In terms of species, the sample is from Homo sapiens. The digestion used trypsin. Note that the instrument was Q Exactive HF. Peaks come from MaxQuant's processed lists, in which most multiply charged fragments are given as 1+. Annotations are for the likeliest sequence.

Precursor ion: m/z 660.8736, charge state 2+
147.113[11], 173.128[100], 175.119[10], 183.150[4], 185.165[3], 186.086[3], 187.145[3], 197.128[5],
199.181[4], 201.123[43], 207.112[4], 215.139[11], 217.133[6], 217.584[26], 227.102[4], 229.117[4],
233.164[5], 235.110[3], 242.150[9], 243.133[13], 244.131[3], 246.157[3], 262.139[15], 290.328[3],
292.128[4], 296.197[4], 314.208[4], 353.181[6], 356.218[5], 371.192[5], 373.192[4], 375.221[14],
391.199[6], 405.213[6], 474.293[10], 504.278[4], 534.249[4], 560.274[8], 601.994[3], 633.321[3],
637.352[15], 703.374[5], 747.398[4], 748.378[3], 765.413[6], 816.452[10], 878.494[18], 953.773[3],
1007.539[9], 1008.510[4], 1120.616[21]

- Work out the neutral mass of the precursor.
  The expression (m/z − 1.00728) × 2 evaluates to 1319.733 Da.

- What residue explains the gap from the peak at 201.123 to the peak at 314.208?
  Spacing 113.085 -> leucine or isoleucine (L/I), residue mass 113.084.

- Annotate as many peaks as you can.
  147.11: y1 +K, 262.14: y2 +D, 375.22: y3 +L, 474.29: y4 +V, 637.35: y5 +Y, 765.41: y6 +Q, 878.49: y7 +L, 1007.54: y8 +E, 504.28: y8++, 1120.62: y9 +L, 201.12: b2 +TV, 314.21: b3 +L, 244.13: y2-H2O, 747.40: y6-H2O, 748.38: y6-NH3, 296.20: b3-H2O, 173.13: a2, 215.14: internal LE-CO, 229.12: internal LD, 242.15: internal LQ, 243.13: internal LE, 292.13: internal QY, 353.18: internal ELQ-H2O, 356.22: internal LEL, 371.19: internal ELQ, 391.20: internal QYV, 405.21: internal LQY

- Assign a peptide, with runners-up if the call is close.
  TVLELQYVLDK (confidence 99%)

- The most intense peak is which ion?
  For m/z 173.128, the assignment is a2: the first 2 residues (TV), charge 1+, minus CO.